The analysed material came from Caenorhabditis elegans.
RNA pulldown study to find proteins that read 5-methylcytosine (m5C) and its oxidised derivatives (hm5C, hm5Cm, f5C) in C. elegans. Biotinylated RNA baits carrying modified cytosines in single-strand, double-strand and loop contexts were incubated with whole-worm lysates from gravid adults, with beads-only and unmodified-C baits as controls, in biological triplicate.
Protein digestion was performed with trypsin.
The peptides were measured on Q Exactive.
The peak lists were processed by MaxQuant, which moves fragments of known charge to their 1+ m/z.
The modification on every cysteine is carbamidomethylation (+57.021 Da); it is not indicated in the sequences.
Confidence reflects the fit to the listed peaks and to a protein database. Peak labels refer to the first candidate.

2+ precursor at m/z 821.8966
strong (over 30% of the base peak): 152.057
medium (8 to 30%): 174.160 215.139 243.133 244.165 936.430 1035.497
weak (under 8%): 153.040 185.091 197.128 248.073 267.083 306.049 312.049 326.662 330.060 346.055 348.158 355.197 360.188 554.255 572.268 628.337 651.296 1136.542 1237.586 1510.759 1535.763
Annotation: y2 +PK at 244.165, y5 +YN[+0.9840]E at 651.296, y8 +GID at 936.430, y9 +V at 1035.497, y10 +T at 1136.542, y11 +T at 1237.586, b2 +EI at 243.133, y3-H2O at 355.197, a2 at 215.139
Best candidate: EIYTTVGIDYN[+0.9840]EPK
Conf.: 95%
Formula: C74H111N15O27
Monoisotopic mass: 1641.7774 Da
Precursor error: +0.8 ppm
Intensity explained: 38%
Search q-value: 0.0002
Source protein: Propionyl-CoA carboxylase alpha chain, mitochondrial (pcca-1, Q19842)
Position in protein: 35-48
Observed mass: 1641.779 Da
Stretches of unproven order: E1-I2, G7-D9, Y10-E12, P13-K14